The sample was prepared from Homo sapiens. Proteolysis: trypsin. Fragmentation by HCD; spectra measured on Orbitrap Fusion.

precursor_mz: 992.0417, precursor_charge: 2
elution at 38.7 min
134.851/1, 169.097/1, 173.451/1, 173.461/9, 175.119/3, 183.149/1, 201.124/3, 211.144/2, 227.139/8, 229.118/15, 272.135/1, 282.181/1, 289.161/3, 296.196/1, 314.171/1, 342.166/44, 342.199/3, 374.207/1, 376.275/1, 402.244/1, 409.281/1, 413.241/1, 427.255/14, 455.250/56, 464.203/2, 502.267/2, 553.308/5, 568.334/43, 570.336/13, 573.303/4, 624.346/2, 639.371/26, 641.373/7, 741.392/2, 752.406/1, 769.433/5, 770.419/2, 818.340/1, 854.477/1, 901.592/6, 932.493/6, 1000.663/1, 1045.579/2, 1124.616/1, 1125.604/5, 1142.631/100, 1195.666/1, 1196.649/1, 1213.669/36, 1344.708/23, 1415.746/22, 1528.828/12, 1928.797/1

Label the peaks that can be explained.
y1 +R: 175.119
y2 +N: 289.161
y3 +I: 402.244
y5 +PA: 570.336
y6 +A: 641.373
y7 +Q: 769.433
y8 +Y: 932.493
y9 +L: 1045.579
y10 +P: 1142.631
y11 +A: 1213.669
y12 +M: 1344.708
y13 +A: 1415.746
y14 +L: 1528.828
b2 +(ac)-AL: 227.139
b3 +D: 342.166
b4 +I: 455.250
b5 +L: 568.334
b6 +A: 639.371
b7 +M: 770.419
y2-NH3: 272.135
y5-NH3: 553.308
y6-NH3: 624.346
y10-NH3: 1125.604
b7-H2O: 752.406
b11-H2O: 1196.649
a3: 314.171
a4: 427.255
int(AP): 169.097
int(PL-CO): 183.149
int(LD-CO): 201.124
int(PL): 211.144
int(LD): 229.118
int(APL): 282.181
int(PLY): 374.207
int(DILA): 413.241
int(PLYQ): 502.267
int(PLYQA): 573.303

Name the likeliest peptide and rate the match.
(ac)-ALDILAMAPLYQAPAINR
Confidence: almost certain, 99%
Alternative assignments: none in contention

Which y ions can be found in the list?
y1, y2, y3, y5, y6, y7, y8, y9, y10, y11, y12, y13 and y14.